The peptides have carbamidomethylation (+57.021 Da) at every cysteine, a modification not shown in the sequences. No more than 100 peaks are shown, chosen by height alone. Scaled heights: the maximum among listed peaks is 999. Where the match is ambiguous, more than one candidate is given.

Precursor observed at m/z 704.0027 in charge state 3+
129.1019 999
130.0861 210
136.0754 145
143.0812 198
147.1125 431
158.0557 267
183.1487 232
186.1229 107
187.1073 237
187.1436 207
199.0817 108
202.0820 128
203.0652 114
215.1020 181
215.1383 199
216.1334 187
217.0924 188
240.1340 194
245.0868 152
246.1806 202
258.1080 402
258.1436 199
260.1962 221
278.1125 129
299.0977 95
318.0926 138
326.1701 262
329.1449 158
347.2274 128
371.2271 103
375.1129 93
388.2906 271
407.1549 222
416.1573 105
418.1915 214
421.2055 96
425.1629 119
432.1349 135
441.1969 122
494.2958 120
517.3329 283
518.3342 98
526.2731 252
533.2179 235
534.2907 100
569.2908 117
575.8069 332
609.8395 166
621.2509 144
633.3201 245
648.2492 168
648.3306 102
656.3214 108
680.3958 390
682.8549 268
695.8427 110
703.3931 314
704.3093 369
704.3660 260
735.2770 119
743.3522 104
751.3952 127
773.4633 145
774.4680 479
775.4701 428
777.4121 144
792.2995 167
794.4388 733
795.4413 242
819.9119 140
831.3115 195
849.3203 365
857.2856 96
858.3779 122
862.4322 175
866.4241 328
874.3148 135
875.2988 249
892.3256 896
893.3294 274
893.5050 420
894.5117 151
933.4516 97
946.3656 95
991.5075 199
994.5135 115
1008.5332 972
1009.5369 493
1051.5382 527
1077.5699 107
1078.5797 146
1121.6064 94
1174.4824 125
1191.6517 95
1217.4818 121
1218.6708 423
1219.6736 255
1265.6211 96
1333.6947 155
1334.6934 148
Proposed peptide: (carb)-GGSDDSSKDPIDVNYEKLK
Chance of being right: 99%
Chemical formula: C88H140N24O36 | Calculated mass: 2108.9862 Da | Matched intensity: 51% | Neutral mass: 2108.986 Da | Residues the ladder does not order: G1-G2, D4-K8
Peaks accounted for:
ion	m/z
y1-H2O	129.1019
y1-NH3	130.0861
Imm-Y	136.0754
y1	147.1125
b2	158.0557
a3	217.0924
b3	245.0868
y2	260.1962
int. SDD	318.0926
int. DPI	326.1701
int. DVN	329.1449
int. EKL	371.2271
int. GSDD	375.1129
y3	388.2906
int. NYE	407.1549
int. DSSK	418.1915
int. YEK	421.2055
int. DPID	441.1969
y4	517.3329
y4 isotope	518.3342
int. YEKL	534.2907
y10^2	609.8395
y5	680.3958
y6-NH3	777.4121
y6	794.4388
y6 isotope	795.4413
b9-H2O	874.3148
b9-NH3	875.2988
b9	892.3256
b9 isotope	893.3294
y7	893.5050
y7 isotope	894.5117
y16^2	933.4516
y8-NH3	991.5075
y8	1008.5332
y8 isotope	1009.5369
y9	1121.6064
b12	1217.4818
y10	1218.6708
y10 isotope	1219.6736
y11	1333.6947
y11 isotope	1334.6934

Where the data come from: Taxon: Homo sapiens. The digesting enzyme was trypsin. Fragmentation was done with HCD.